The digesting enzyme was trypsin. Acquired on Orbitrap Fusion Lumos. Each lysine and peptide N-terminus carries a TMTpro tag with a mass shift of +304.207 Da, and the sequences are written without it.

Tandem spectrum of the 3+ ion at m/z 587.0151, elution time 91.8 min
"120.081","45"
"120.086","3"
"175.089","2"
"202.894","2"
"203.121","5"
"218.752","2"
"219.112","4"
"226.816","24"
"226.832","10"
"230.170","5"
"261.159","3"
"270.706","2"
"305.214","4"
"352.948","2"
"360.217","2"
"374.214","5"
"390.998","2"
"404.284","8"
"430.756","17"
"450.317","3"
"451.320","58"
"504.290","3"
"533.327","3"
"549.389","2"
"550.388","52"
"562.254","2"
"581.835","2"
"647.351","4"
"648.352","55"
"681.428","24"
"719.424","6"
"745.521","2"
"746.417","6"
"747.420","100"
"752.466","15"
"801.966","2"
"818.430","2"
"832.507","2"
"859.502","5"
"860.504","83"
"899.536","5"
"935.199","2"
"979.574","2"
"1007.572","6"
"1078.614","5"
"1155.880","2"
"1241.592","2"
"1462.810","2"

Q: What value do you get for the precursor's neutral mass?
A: Computed: 1758.023 Da. Method: (m/z − 1.00728) × 3.

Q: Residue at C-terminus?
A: That is lysine (K).

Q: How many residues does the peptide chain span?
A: Residues: 10.

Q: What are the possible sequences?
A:
* VEDVLFAMVK	confident

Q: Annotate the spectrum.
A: 120.08 imm F, 219.11 int. FA, 261.16 int. LF, 305.21 whole tag, 404.28 b1, 451.32 y1, 533.33 b2, 550.39 y2, 648.35 b3, 681.43 y3, 719.42 a4, 747.42 b4, 752.47 y4, 832.51 a5, 860.50 b5, 899.54 y5, 979.57 a6, 1007.57 b6, 1078.61 b7